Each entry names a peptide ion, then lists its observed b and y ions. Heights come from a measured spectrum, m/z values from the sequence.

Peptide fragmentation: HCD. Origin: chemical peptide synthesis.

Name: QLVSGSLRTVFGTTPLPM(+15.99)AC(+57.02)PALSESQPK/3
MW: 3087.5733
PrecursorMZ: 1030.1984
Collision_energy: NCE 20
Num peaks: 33
147.113 2 y1
242.150 4 b2
244.166 8 y2
341.218 4 b3
459.256 2 y4
478.756 2 y9++
673.875 2 b13++
675.331 6 y6
716.334 100 y13++
724.399 10 b14++
772.925 5 b15++
788.415 4 y7
821.402 40 y15++
829.467 14 b16++
871.926 6 y16++
877.994 2 b17++
950.961 3 y18++
956.505 23 y9
987.030 3 b19++
1041.605 4 b10
1067.045 3 b20++
1116.535 9 y10
1187.573 11 y11
1202.604 19 y22++
1302.662 2 y24++
1334.608 2 y12
1346.743 4 b13
1374.688 3 y26++
1424.223 5 y27++
1431.661 37 y13
1447.790 22 b14
1641.797 10 y15
1657.927 23 b16

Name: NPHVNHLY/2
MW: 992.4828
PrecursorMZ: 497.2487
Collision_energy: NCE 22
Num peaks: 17
182.081 2 y1
212.103 2 b2
295.165 4 y2
349.162 1 b3
350.170 9 b6++
391.701 100 y6++
406.712 20 b7++
432.224 1 y3
440.227 9 y7++
448.230 1 b4
546.267 2 y4
562.273 1 b5
645.336 3 y5
699.332 8 b6
782.394 6 y6
812.416 1 b7
879.447 1 y7

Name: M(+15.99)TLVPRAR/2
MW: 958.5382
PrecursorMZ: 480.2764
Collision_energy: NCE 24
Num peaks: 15
175.119 64 y1
246.156 9 y2
249.090 52 b2
250.159 19 y4++
299.693 13 y5++
356.235 7 y6++
362.174 35 b3
406.759 7 y7++
461.243 23 b4
499.310 100 y4
598.378 26 y5
711.462 24 y6
714.397 7 b6
785.434 32 b7
812.510 10 y7

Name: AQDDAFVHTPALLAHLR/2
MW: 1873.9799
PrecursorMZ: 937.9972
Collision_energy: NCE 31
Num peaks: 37
175.119 10 y1
200.103 7 b2
288.203 4 y2
315.130 4 b3
425.262 5 y3
430.157 9 b4
496.299 8 y4
496.306 8 y9++
501.194 12 b5
564.835 7 y10++
609.383 7 y5
614.370 3 y11++
648.262 14 b6
687.904 5 y12++
722.467 4 y6
723.422 12 y13++
747.331 6 b7
780.936 9 y14++
793.504 2 y7
838.449 6 y15++
884.390 22 b8
890.557 100 y8
902.479 2 y16++
985.437 25 b9
991.605 52 y9
1128.664 84 y10
1153.527 2 b11
1227.732 28 y11
1266.611 3 b12
1374.800 11 y12
1379.695 3 b13
1445.838 3 y13
1450.733 2 b14
1560.865 1 y14
1587.791 2 b15
1675.891 2 y15
1700.875 2 b16

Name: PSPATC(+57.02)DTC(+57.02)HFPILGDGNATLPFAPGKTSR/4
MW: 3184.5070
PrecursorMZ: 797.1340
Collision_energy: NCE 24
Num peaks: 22
175.119 13 y1
185.092 34 b2
323.188 10 y6++
480.767 74 y9++
537.309 8 y10++
564.216 18 b10++
637.750 35 b11++
638.014 22 y19+++
645.368 33 y6
708.883 8 y14++
742.818 22 b13++
794.908 24 y16++
799.361 21 b14++
911.435 15 y25+++
956.518 66 y19++
960.526 100 y9
975.462 7 b28+++
1001.148 44 y28+++
1004.472 14 b29+++
1006.435 11 b19++
1056.959 15 b20++
1113.501 17 b21++

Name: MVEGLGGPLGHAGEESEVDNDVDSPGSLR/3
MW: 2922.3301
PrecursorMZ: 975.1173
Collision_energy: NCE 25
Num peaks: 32
175.119 6 y1
231.116 33 b2
360.159 15 b3
417.180 21 b4
529.309 31 y5
530.257 10 y10++
530.264 10 b5
616.341 43 y6
637.305 7 y12++
731.368 50 y7
761.354 5 b16++
825.875 11 b17++
830.437 26 y8
875.409 15 b18++
932.923 11 b19++
945.464 15 y9
1006.943 5 y19++
1035.454 8 y20++
1047.458 11 b21++
1059.506 21 y10
1140.522 19 y22++
1154.505 6 b23++
1169.033 20 y23++
1174.533 46 y11
1176.583 9 b13
1197.544 79 y24++
1198.021 100 b24++
1254.086 11 y25++
1273.602 19 y12
1282.597 30 y26++
1305.626 5 b14
1347.118 29 y27++

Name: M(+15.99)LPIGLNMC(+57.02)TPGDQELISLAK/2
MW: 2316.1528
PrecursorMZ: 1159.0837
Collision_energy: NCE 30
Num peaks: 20
147.113 5 y1
218.150 19 y2
261.127 33 b2
331.234 8 y3
358.180 20 b3
418.266 59 y4
471.264 9 b4
528.285 21 b5
531.350 21 y5
641.369 17 b6
644.434 13 y6
901.535 19 y8
1016.562 9 y9
1029.024 62 y19++
1073.584 6 y10
1170.636 100 y11
1271.684 32 y12
1431.715 20 y13
1562.755 17 y14
1676.798 18 y15

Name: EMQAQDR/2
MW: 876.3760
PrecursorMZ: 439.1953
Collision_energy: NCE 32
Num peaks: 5
175.119 83 y1
290.146 21 y2
418.204 25 y3
489.242 100 y4
617.300 94 y5

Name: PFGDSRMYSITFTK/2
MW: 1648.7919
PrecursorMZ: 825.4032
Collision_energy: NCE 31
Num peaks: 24
147.113 77 y1
245.128 12 b2
248.160 100 y2
395.229 70 y3
417.177 26 b4
496.277 48 y4
521.227 29 b9++
577.769 12 b10++
617.318 44 y10++
628.292 38 b11++
660.310 10 b6
696.393 16 y6
701.827 21 b12++
752.350 11 b13++
776.877 13 y13++
791.350 11 b7
954.414 17 b8
1041.446 23 b9
1154.530 37 b10
1233.630 20 y10
1255.578 43 b11
1402.646 33 b12
1405.678 9 y12
1503.694 15 b13